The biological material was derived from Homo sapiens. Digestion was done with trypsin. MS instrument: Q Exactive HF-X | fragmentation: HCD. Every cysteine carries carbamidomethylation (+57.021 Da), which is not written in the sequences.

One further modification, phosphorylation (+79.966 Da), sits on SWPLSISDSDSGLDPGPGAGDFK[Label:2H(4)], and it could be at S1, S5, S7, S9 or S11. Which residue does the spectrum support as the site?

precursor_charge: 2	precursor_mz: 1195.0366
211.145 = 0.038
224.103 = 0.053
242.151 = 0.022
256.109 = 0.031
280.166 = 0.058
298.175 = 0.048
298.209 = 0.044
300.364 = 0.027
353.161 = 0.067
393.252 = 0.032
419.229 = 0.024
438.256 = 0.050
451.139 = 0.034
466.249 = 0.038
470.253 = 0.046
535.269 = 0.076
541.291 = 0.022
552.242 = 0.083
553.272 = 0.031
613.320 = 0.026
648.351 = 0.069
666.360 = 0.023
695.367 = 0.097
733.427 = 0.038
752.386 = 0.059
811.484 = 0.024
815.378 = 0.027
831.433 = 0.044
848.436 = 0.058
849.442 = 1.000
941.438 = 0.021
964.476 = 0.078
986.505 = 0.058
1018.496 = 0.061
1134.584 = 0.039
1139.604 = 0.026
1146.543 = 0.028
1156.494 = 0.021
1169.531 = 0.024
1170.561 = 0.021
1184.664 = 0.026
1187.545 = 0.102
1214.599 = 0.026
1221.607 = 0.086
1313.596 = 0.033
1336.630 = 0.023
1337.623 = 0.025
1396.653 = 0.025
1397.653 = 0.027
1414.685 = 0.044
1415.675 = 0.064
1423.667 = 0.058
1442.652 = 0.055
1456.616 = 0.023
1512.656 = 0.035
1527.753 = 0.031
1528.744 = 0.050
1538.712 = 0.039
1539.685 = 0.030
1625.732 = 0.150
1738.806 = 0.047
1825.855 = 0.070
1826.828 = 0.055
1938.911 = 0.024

b3 at 451.139, y21^2 at 1018.496 and y19 at 1825.855 will fit S1 but will not fit S5. The ions y21^2 at 1018.496, y17 at 1625.732 and y19 at 1825.855 fit S1 and not S7. Ion evidence (y21^2 at 1018.496, y17 at 1625.732 and y19 at 1825.855) fits S1, not S9. The site is S1, that is, S[Phospho]WPLSISDSDSGLDPGPGAGDFK[Label:2H(4)].

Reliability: 99%
Assignments: internal-PL at 211.15, b2-H3PO4 at 256.11, internal-PLS-H2O at 280.17, internal-PLS at 298.18, y2 at 298.21, b3-H3PO4 at 353.16, b3 at 451.14, b4-H3PO4 at 466.25, y4 at 470.25, y5 at 541.29, b5-H3PO4 at 553.27, internal-PLSISD at 613.32, b6-H3PO4 at 666.36, y7 at 695.37, y8 at 752.39, y9-H2O at 831.43, y9 at 849.44, y10 at 964.48, y21^2 at 1018.50, y12 at 1134.58, y13 at 1221.61, y14 at 1336.63, y14 13C at 1337.62, y15 at 1423.67, b14-H3PO4 at 1442.65, y16 at 1538.71, b15-H3PO4 at 1539.69, y17 at 1625.73, y18 at 1738.81, y19 at 1825.86, y20 at 1938.91